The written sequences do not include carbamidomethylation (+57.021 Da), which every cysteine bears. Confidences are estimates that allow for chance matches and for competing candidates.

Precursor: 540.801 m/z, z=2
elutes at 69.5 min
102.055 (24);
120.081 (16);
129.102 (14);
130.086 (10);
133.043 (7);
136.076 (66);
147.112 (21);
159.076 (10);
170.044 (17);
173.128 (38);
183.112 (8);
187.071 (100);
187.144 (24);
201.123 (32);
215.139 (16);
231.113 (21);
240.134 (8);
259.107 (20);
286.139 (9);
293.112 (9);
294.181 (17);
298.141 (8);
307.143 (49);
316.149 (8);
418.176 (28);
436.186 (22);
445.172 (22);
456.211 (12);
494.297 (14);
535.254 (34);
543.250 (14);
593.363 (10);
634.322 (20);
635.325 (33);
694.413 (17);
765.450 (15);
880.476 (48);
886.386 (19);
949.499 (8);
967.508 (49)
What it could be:
1) LSDATVSIFK: 99%
Modified residues: none; Matched intensity: 36%; Cleavages seen: 8 of 9; Measured neutral mass: 1079.587 Da; Order taken from the database: S7-I8
Ion assignments: {"y9": 967.508, "y8": 880.476, "a2": 173.128, "b2": 201.123, "y1": 147.112, "y2": 294.181, "y6": 694.413, "imm(F)": 120.081, "y7": 765.450, "y4": 494.297, "y1-H2O": 129.102, "y1-NH3": 130.086, "y5": 593.363, "b3-H2O": 298.141, "b3": 316.149, "y9-H2O": 949.499, "b2-H2O": 183.112}

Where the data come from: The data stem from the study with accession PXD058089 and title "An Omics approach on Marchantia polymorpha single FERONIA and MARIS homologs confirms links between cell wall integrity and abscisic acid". Sample organism: Marchantia polymorpha. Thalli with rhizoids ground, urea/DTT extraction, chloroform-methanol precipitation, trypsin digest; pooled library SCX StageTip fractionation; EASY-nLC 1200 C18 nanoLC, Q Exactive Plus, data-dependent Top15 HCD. Conditions of this sample: run type: fraction series; material: thallus with rhizoids; pooled conditions: Tak-1, Tak-2, Mpfer-1, Mpmri-1; extract: strong cation exchange fractionation; fraction: SCX fraction 5. Protease: trypsin. Acquisition: HCD on Q Exactive Plus.